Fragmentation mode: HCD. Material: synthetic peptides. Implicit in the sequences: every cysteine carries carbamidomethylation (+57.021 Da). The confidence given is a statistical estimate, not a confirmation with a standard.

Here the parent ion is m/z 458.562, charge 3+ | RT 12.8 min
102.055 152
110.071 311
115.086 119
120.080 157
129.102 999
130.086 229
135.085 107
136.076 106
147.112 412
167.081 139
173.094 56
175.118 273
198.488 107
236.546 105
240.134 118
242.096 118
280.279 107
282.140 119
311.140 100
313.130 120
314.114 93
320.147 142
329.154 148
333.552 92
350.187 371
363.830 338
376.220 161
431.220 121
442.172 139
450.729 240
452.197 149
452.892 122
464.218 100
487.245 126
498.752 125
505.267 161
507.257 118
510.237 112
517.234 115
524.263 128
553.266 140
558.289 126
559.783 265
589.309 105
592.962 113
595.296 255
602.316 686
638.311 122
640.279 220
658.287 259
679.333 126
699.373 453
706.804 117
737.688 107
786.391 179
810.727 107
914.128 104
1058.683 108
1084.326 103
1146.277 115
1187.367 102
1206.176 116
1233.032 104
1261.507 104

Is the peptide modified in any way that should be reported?
No modification to report.

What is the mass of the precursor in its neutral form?
Taking the proton mass 1.00728 off the m/z and then multiplying by 3 gives 1372.664 Da.

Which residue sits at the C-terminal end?
The residue is lysine (K).

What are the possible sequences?
QMAEKSPPEASAK
Confidence: 0.99

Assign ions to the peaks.
ion	m/z
y1-18	129.10
y6	602.32
y7	699.37
y1	147.11
y7^2	350.19
b6-17	658.29
y1-17	130.09
y8	786.39
y4	376.22
y5	505.27
imm. E	102.06
b6-18^2	329.15
int. PPEASA	553.27
b4-18	442.17
y5-18	487.25
prec-17^3	452.89
b3-18	313.13
b2-18	242.10
b3-17	314.11